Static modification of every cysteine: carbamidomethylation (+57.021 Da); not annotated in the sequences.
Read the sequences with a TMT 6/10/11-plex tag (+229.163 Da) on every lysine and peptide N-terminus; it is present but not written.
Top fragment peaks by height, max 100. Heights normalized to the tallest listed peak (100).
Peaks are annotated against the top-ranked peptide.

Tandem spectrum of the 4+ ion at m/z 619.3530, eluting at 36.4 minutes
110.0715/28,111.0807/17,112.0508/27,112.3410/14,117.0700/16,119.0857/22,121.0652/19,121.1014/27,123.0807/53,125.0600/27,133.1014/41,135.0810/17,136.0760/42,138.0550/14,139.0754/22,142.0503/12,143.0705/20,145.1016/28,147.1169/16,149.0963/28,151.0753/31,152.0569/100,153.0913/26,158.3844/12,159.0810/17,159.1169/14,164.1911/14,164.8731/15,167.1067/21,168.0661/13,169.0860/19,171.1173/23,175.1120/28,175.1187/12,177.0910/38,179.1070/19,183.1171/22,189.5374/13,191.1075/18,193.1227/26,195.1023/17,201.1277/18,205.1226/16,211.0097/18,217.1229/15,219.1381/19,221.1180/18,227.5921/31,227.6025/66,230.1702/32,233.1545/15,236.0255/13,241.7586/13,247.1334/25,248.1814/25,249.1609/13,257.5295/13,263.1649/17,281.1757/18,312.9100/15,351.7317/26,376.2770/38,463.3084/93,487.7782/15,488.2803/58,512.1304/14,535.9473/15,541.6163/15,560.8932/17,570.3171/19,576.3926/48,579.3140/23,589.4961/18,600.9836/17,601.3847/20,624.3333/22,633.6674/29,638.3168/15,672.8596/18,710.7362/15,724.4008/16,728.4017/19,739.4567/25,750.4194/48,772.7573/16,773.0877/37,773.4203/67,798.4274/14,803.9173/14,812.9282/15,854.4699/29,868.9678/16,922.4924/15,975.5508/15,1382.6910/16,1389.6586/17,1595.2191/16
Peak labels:
376.2770	y1
463.3084	y2
576.3926	y3
739.4567	y4
750.4194	y11++
351.7317	b2++
975.5508	b5
488.2803	b5++
541.6163	b11+++
579.3140	b12+++
633.6674	b13+++
672.8596	b8-NH3++
136.0760	Imm-Y
230.1702	intact tag
Interpretation: KDTGDTRESSSIYISK
How sure: fairly high
Backbone bonds with an ion: 7 of 15 | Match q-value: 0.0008 | From protein: UDP-glucose 6-dehydrogenase (Ugdh, O70475)

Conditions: Organism: Mus musculus. This study builds a tissue-resolved N-glycoproteome and proteome atlas of adult male and female C57BL/6N mice across 19 tissues to find sex-linked glycosylation differences. For each tissue, digests from five male and five female mice plus a pooled reference were TMT11plex-labelled, then analysed as HILIC-enriched glycopeptide and unenriched peptide fractions. The sample: strain: C57BL/6N; material: small intestine; extract: glycopeptide enriched (ZIC-HILIC); sex: 5 male and 5 female mice plus pooled reference in one TMT set. Protease: trypsin. The instrument was Orbitrap Exploris 240, and the fragmentation method was HCD.